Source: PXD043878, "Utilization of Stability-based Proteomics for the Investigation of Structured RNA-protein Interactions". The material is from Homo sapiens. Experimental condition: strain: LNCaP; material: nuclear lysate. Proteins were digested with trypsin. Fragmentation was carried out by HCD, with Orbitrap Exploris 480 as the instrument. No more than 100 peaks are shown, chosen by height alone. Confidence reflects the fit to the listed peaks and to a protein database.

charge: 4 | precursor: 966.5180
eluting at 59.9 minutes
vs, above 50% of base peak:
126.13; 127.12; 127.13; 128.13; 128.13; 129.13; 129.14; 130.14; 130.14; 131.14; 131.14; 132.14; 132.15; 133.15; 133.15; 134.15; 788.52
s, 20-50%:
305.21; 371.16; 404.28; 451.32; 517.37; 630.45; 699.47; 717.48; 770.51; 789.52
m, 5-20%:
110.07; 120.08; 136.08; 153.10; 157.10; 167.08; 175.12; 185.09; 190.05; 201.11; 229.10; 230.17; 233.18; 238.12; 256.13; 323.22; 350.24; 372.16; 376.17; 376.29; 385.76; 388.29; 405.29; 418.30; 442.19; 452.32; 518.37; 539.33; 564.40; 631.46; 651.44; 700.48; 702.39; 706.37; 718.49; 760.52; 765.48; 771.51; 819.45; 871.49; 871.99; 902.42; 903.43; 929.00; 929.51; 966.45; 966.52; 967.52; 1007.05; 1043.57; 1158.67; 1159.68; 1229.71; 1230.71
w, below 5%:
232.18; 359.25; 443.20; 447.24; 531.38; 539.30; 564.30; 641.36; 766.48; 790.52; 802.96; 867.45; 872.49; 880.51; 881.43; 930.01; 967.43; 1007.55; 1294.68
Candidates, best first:
- (+304.21)-VIISAPSADAPMFVM(+15.99)GVN(+0.98)HEK(+304.21)YDNSLK(+304.21)	0.60
- (+304.21)-VIISAPSADAPM(+15.99)FVMGVN(+0.98)HEK(+304.21)YDNSLK(+304.21)	0.40
Taxon: Homo sapiens
Measured neutral mass: 3862.043 Da
Marked peaks under the best match: imm. H at 110.07, imm. F at 120.08, tag reporter at 126.13, tag reporter at 127.12, tag reporter at 127.13, tag reporter at 128.13, tag reporter at 128.13, tag reporter at 129.13, tag reporter at 129.14, tag reporter at 130.14, tag reporter at 130.14, tag reporter at 131.14, tag reporter at 131.14, tag reporter at 132.14, tag reporter at 132.15, tag reporter at 133.15, tag reporter at 133.15, tag reporter at 134.15, imm. Y at 136.08, internal GV at 157.10, internal PS-H2O at 167.08, internal PS at 185.09, internal PM-CO at 201.11, internal PM at 229.10, internal SAP-H2O at 238.12, internal SAP at 256.13, whole tag at 305.21, internal PSAD at 371.16, internal PSAD iso1 at 372.16, internal PMF at 376.17, a1 at 376.29, b1 at 404.28, b1 iso1 at 405.29, internal PSADA at 442.19, internal PSADA iso1 at 443.20, y1 at 451.32, y1 iso1 at 452.32, b2 at 517.37, b2 iso1 at 518.37, y2 at 564.40, b3 at 630.45, b3 iso1 at 631.46, y3 at 651.44, b4-H2O at 699.47, b4-H2O iso1 at 700.48, b4 at 717.48, b4 iso1 at 718.49, a5 at 760.52, y4 at 765.48, y4 iso1 at 766.48, b5-H2O at 770.51, b5-H2O iso1 at 771.51, b5 at 788.52, b5 iso1 at 789.52, b5 iso2 at 790.52, y8++ at 802.96, y9++ at 871.49, y9++ iso1 at 871.99, y9++ iso2 at 872.49, y5 at 880.51, y10++ at 929.00, y10++ iso1 at 929.51, y10++ iso2 at 930.01, precursor++++ at 966.52, y12++ at 1007.05, y12++ iso1 at 1007.55, y6 at 1043.57, b9 at 1158.67, b9 iso1 at 1159.68, b10 at 1229.71, b10 iso1 at 1230.71